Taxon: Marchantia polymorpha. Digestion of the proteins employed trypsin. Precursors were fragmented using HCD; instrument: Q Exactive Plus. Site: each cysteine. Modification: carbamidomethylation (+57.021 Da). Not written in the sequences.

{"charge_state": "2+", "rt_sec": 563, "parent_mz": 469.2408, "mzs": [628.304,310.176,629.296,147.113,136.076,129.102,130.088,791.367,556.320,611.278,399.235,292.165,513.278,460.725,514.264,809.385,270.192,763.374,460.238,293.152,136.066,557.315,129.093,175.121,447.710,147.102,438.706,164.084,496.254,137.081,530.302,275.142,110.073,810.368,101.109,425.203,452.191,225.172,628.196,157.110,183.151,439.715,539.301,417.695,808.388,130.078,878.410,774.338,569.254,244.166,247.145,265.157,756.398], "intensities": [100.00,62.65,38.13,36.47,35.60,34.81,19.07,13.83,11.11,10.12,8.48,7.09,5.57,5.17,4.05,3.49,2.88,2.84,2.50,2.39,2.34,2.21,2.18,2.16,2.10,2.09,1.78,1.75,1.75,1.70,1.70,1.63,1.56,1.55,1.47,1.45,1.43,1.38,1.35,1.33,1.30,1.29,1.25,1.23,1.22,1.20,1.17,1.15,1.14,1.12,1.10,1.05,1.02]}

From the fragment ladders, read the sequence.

Precursor at m/z 469.2408 and 2+, hence neutral mass 936.467 Da.

y series, read from the C-terminus, starting from water plus a proton (19.018):
y1 147.113: +128.095 = K
y2 310.176: +163.063 = Y
y3 425.203: +115.027 = D
Remaining mass between the last y ion and MH+: 512.27 = a gap, left open

b series, read from the N-terminus, starting from a proton (1.007):
b2 270.192: +269.185 = perhaps L/I + R (order unknown)
b3 399.235: +129.043 = E
b4 513.278: +114.043 = N
b5 628.304: +115.026 = D
b6 791.367: +163.063 = Y
From the last b ion to the whole peptide (MH+ - H2O): 128.10 = K

Combined: [269.185 Da]ENDYK. These steps give only the mass of each gap.

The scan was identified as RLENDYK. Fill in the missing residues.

- RL: calculated 269.185, observed 269.185
Calculated mass 936.466 Da; observed 936.467 Da.

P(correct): 99%
Labelled peaks: 129.102 = y1-H2O, 130.088 = y1-NH3, 136.076 = imm(Y), 137.081 = imm(Y) isotope, 147.113 = y1, 270.192 = b2, 292.165 = y2-H2O, 293.152 = y2-NH3, 310.176 = y2, 399.235 = b3, 425.203 = y3, 460.238 = precursor-H2O 2+, 460.725 = precursor-NH3 2+, 496.254 = b4-NH3, 513.278 = b4, 611.278 = b5-NH3, 628.304 = b5, 763.374 = a6, 774.338 = b6-NH3, 791.367 = b6